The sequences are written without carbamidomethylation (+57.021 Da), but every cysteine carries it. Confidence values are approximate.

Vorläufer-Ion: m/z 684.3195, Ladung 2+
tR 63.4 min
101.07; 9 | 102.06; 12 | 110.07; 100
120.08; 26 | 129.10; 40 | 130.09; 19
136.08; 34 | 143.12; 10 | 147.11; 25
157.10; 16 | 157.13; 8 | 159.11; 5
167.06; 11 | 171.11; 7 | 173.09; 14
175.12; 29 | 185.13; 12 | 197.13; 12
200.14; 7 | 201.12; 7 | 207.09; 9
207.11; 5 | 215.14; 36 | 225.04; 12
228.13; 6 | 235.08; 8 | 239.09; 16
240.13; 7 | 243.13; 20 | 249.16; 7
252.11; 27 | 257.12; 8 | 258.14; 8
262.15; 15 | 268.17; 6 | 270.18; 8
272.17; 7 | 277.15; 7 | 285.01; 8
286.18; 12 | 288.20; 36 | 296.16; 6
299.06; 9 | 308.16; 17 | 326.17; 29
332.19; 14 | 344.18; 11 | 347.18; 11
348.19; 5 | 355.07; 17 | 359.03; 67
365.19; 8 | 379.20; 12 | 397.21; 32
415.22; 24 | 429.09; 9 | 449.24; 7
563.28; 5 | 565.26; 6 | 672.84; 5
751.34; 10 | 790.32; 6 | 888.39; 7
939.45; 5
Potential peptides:
1) HNIYM[Oxidation]DFVGQK [0.90]
Mods: oxidation on M5
Error: -7.0 ppm
Share of listed intensity explained: 34%
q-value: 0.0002
Protein: Signal peptidase complex subunit 1 (A0A3Q0KBS6)
Protein's organism: Schistosoma mansoni
Measured neutral mass: 1366.624 Da
Stretches of unproven order: H1-N2, Y4-M5, F7-V8, G9-Q10
Fragment matches: 147.11 (y1), 332.19 (y3), 347.18 (y6++), 252.11 (b2), 365.19 (b3), 790.32 (b6), 129.10 (y1-H2O), 130.09 (y1-NH3), 258.14 (y2-NH3), 939.45 (y8-CH4SO), 235.08 (b2-NH3), 101.07 (immonium Q), 110.07 (immonium H), 120.08 (immonium F), 136.08 (immonium Y)

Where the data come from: The sample originates from Schistosoma mansoni. Conditions of this sample: material: male posterior third (back end); time: adult, 45 days after mouse infection; sex: male. Enzyme: trypsin.